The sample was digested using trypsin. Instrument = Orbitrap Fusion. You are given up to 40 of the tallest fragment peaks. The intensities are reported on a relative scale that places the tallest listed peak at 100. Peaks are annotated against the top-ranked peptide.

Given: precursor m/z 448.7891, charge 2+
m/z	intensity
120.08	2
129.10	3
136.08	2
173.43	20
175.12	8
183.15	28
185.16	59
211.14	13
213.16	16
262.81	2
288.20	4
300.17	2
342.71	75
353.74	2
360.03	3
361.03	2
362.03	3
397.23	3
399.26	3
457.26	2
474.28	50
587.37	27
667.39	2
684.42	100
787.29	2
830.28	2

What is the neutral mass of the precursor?
895.564 Da [(m/z − 1.00728) × 2].

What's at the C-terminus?
R = arginine.

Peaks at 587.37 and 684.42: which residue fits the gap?
Subtraction gives 97.05, which matches the residue mass of proline (P) (97.05).

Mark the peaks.
y1	175.12
y2	288.20
y3	474.28
y4	587.37
y5	684.42
y5++	342.71
y6++	399.26
b2	213.16
y3-NH3	457.26
y5-NH3	667.39
a2	185.16
internal-LP-CO	183.15
internal-LP	211.14
internal-LW	300.17
internal-PLW	397.23

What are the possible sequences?
VLPLWLR
How sure: confident

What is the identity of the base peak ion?
At m/z 684.42 the ion is y5, which denotes the last 5 residues (PLWLR), charge 1+.

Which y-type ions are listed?
y1, y2, y3, y4, y5 and y6.

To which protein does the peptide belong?
Uncharacterized protein (CLOSTASPAR_04995, C0D6U8, [Clostridium] asparagiforme), residues 17 to 23; the same sequence is also encoded elsewhere (other genes: 1).

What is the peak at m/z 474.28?
Ion: y3. m/z: 474.28. Corresponds to the last 3 residues (WLR), charge 1+.